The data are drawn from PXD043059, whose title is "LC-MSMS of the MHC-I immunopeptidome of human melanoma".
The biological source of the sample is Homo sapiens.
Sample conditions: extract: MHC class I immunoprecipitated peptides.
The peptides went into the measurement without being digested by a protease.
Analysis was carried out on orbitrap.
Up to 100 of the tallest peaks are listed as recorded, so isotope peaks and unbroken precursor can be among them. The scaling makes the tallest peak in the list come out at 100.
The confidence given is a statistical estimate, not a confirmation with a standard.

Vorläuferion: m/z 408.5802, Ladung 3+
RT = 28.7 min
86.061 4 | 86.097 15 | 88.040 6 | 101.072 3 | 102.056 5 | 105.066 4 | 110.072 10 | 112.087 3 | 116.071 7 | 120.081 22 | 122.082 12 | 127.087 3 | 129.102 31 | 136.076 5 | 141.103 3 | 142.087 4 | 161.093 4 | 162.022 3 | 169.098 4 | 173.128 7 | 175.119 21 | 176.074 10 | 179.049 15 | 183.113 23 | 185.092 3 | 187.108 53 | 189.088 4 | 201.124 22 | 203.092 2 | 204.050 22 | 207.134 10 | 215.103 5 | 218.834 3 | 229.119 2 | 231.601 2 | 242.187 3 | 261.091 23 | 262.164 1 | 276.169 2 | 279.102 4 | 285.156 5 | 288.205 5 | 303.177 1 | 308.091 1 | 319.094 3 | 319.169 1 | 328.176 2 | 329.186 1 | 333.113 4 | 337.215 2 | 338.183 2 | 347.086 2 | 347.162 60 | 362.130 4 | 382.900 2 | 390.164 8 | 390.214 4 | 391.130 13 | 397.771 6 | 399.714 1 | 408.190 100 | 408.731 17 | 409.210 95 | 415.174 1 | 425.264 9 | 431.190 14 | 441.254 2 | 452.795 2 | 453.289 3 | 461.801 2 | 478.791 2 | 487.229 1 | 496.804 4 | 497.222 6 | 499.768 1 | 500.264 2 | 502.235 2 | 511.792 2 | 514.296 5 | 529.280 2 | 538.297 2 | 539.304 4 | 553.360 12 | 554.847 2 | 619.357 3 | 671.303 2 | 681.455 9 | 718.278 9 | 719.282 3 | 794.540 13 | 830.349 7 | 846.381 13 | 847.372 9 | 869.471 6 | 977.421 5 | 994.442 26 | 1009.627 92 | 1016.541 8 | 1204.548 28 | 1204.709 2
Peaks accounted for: 86.097 L/I immonium, 88.040 a1, 101.072 Q immonium, 110.072 H immonium, 112.087 R-NH3 immonium, 175.119 y1, 187.108 a2, 215.103 b2, 288.205 y2, 329.186 int. SQL, 337.215 y8³⁺, 397.771 y6²⁺, 425.264 y3, 453.289 y7-NH3²⁺, 461.801 y7²⁺, 496.804 y8-NH3²⁺, 553.360 y4, 554.847 y9²⁺, 681.455 y5, 794.540 y6, 1009.627 y8
Rank 1: DVSQLKKHLR [0.99]
Modified residues: none | Explained intensity: 26% | Backbone bonds with an ion: 9 of 9 | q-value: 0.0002 | Protein: Zinc finger and BTB domain-containing protein 24 (ZBTB24, O43167) | Residues: 417-426 | Taxon: Homo sapiens